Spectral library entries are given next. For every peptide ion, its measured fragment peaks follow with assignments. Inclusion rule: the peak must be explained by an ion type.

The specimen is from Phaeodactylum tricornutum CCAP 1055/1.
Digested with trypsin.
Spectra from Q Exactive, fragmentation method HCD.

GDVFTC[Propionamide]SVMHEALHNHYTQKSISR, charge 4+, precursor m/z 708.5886
peak 101.071 / 12 <immonium Q>
peak 110.071 / 47 <immonium H>
peak 120.081 / 100 <immonium F>
peak 136.076 / 15 <immonium Y>
peak 159.113 / 14 <int(SV-CO)>
peak 175.120 / 18 <y1>
peak 187.108 / 19 <int(SV)>
peak 219.150 / 26 <int(VF-CO)>
peak 221.129 / 21 <int(FT-CO)>
peak 247.145 / 11 <int(VF)>
peak 248.107 / 16 <int(TC[Propionamide]-CO)>
peak 249.124 / 27 <int(FT)>
peak 262.086 / 9 <int(C[Propionamide]S)>
peak 272.124 / 47 <b3>
peak 276.103 / 16 <int(TC[Propionamide])>
peak 343.144 / 15 <int(C[Propionamide]SV-H2O)>
peak 361.156 / 12 <int(C[Propionamide]SV)>
peak 462.269 / 27 <y4>
peak 560.298 / 15 <y9++>
peak 590.363 / 18 <y5>
peak 617.320 / 18 <y10++>
peak 685.848 / 15 <y11++>
peak 718.417 / 17 <y6>
peak 742.390 / 17 <y12++>
peak 805.051 / 15 <y20+++>
peak 819.472 / 58 <y7>
peak 842.427 / 23 <y14++>
peak 842.929 / 30 <y14++ M+1>
peak 854.077 / 11 <y21+++>
peak 910.955 / 25 <y15++>
peak 911.464 / 36 <y15++ M+1>
peak 976.477 / 41 <y16++>
peak 982.525 / 29 <y8>
peak 1069.521 / 30 <y18++>
peak 1119.584 / 19 <y9>
peak 1156.549 / 14 <y19++>
peak 1370.692 / 12 <y11>
Match confidence: fairly high

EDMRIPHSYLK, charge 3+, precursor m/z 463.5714
peak 102.054 / 32 <a1>
peak 110.071 / 44 <immonium H>
peak 129.102 / 100 <y1-H2O>
peak 130.086 / 85 <y1-NH3>
peak 136.075 / 37 <immonium Y>
peak 147.112 / 69 <y1>
peak 207.123 / 18 <int(PH-CO)>
peak 223.106 / 41 <int(SY-CO)>
peak 225.099 / 13 <int(HS)>
peak 227.066 / 17 <b2-H2O>
peak 235.118 / 36 <int(PH)>
peak 251.102 / 35 <int(SY)>
peak 257.607 / 15 <b4-H2O++>
peak 260.196 / 33 <y2>
peak 288.149 / 13 <int(MR)>
peak 401.231 / 13 <int(MRI)>
peak 423.259 / 15 <y3>
peak 431.204 / 47 <b7-H2O++>
peak 440.209 / 51 <b7++>
peak 474.720 / 86 <b8-H2O++>
peak 483.725 / 46 <b8++>
peak 501.245 / 10 <int(HSYL)>
peak 510.291 / 40 <y4>
peak 514.206 / 79 <b4-H2O>
peak 532.216 / 53 <b4>
peak 617.301 / 20 <a5>
peak 627.291 / 49 <b5-H2O>
peak 630.333 / 10 <y10++>
peak 645.300 / 38 <b5>
peak 647.345 / 21 <y5>
peak 744.395 / 13 <y6>
Match confidence: high